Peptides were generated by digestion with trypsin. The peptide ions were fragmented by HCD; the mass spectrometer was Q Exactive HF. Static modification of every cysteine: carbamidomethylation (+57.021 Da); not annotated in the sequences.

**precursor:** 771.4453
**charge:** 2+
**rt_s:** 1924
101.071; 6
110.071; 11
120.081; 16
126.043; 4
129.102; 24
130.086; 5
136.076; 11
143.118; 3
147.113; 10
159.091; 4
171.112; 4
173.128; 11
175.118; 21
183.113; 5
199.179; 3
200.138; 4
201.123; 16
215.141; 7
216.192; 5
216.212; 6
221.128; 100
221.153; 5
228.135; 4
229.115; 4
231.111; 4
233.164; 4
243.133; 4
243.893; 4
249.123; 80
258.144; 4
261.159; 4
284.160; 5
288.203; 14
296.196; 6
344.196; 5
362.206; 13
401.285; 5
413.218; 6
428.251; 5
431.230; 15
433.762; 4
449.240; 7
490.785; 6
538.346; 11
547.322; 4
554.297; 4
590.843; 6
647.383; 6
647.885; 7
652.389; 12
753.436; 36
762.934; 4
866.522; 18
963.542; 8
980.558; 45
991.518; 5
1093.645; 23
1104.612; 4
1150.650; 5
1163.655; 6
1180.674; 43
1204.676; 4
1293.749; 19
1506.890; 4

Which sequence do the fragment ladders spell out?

Taking the precursor at m/z 771.4453 with its charge of 2+, we get a neutral mass of 1540.876 Da.

y series, read from the C-terminus, beginning at water plus a proton (19.018):
y1 175.118: +156.100 = R
y2 288.203: +113.085 = L/I
y3 401.285: +113.082 = L/I
y4 538.346: +137.061 = H
y5 652.389: +114.043 = N
y6 753.436: +101.047 = T
y7 866.522: +113.086 = L/I
y8 980.558: +114.036 = N
y9 1093.645: +113.087 = L/I
y10 1180.674: +87.029 = S
y11 1293.749: +113.075 = L/I
Delta (MH+ - last y): 248.13 = a gap consistent with F + T

From the N-terminus, the b series, with one proton (1.007) as its origin:
b2 249.123: +248.116 = a gap consistent with F + T
b3 362.206: +113.083 = L/I
b4 449.240: +87.034 = S

Putting the steps together: <248.116>LSLNLTNHLLR. This is not a full sequence. Each L may be isoleucine.

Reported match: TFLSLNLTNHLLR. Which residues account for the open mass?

- TF: calculated 248.116, observed 248.116
Total: 1540.873 Da calculated, 1540.876 Da from the precursor.

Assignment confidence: 0.99
Fragment ions: 110.071 [immonium H] | 120.081 [immonium F] | 173.128 [int. LS-CO] | 175.118 [y1+] | 183.113 [int. LS-H2O] | 200.138 [int. LN-CO] | 201.123 [int. LS] | 215.141 [int. LT] | 221.128 [a2+] | 228.135 [int. LN] | 231.111 [b2-H2O+] | 233.164 [int. FL-CO] | 249.123 [b2+] | 261.159 [int. FL] | 288.203 [y2+] | 344.196 [b3-H2O+] | 362.206 [b3+] | 401.285 [y3+] | 428.251 [int. LSLN] | 431.230 [b4-H2O+] | 433.762 [y7++] | 449.240 [b4+] | 490.785 [y8++] | 538.346 [y4+] | 547.322 [y9++] | 590.843 [y10++] | 647.383 [y11++] | 647.885 [y11++ isotope] | 652.389 [y5+] | 753.436 [y6+] | 762.934 [precursor-NH3++] | 866.522 [y7+] | 963.542 [y8-NH3+] | 980.558 [y8+] | 1093.645 [y9+] | 1163.655 [y10-NH3+] | 1180.674 [y10+] | 1293.749 [y11+]